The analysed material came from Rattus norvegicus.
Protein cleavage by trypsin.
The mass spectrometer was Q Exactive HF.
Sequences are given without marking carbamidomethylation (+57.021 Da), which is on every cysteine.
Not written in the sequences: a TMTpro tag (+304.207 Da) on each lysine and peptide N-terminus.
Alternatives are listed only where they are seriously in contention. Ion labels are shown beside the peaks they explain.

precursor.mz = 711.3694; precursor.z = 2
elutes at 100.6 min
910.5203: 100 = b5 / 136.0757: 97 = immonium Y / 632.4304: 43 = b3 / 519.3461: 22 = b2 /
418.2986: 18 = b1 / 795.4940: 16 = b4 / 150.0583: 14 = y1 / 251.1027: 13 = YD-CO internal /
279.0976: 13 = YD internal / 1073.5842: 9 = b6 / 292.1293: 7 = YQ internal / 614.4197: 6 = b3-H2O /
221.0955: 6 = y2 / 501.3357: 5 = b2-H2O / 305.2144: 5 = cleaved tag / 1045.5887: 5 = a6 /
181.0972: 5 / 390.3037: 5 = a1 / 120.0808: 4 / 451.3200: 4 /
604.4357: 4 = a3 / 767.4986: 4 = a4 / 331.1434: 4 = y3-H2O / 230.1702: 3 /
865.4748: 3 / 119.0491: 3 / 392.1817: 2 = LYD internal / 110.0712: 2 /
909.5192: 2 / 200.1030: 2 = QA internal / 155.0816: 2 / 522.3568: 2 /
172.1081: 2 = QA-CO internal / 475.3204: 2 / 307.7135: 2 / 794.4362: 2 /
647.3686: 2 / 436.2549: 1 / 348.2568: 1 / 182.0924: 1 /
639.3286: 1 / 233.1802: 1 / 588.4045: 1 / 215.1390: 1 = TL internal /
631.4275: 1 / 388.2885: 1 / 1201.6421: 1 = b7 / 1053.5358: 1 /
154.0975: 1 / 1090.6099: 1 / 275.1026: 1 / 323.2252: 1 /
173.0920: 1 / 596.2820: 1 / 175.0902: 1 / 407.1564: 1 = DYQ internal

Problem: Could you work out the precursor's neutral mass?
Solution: 1420.724 Da, where the mass equals 2 times (m/z − 1.00728).

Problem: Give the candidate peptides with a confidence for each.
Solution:
* ITLYDYQAM (confidence 99%)

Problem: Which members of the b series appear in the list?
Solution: b1, b2, b3, b4, b5, b6 and b7.

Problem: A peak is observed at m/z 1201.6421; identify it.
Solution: m/z 1201.6421 = b7; the first 7 residues (ITLYDYQ), charge 1+.